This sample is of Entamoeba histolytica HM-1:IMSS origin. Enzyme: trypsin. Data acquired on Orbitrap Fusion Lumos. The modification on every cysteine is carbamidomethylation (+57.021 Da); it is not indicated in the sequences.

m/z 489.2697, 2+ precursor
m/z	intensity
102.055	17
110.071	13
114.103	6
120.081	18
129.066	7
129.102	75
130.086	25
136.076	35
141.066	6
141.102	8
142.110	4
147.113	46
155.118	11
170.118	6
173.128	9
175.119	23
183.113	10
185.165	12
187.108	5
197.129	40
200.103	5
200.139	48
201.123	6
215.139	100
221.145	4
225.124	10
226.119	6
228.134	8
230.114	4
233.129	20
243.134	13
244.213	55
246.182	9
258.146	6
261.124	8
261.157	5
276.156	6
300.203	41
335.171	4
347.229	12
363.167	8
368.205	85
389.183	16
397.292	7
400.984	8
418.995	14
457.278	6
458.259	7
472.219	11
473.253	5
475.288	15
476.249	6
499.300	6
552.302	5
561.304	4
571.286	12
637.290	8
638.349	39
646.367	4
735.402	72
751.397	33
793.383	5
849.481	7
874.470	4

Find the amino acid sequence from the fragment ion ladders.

Precursor (2+) at m/z 489.2697: neutral mass 976.525 Da.

In the y series, reading runs from the C-terminus and begins at water plus a proton (19.018):
y1 147.113: +128.095 = K
y2 246.182: +99.069 = V
y3 347.229: +101.047 = T
y4 475.288: +128.059 = Q
y5 638.349: +163.061 = Y
y6 735.402: +97.053 = P
What remains between the final y ion and the whole peptide (MH+)? 242.13 = a gap that could be E + L/I, or K + N

That gives [gap 242.13]PYQTVK; these steps do not settle the rest.

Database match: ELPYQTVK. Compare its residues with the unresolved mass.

The gap of 242.13 is EL, calculated 242.127.
The whole peptide comes to 976.523 Da, against 976.525 measured.

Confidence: firm, 99%
Labelled peaks: 102.055 a1, 129.102 y1-H2O, 130.086 y1-NH3, 136.076 imm Y, 147.113 y1, 173.128 internal TV-CO, 183.113 internal TV-H2O, 201.123 internal TV, 215.139 a2, 225.124 b2-H2O, 230.114 internal QT, 233.129 internal PY-CO, 243.134 b2, 246.182 y2, 261.124 internal PY, 347.229 y3, 368.205 y6++, 389.183 internal PYQ, 457.278 y4-H2O, 458.259 y4-NH3, 475.288 y4, 638.349 y5, 735.402 y6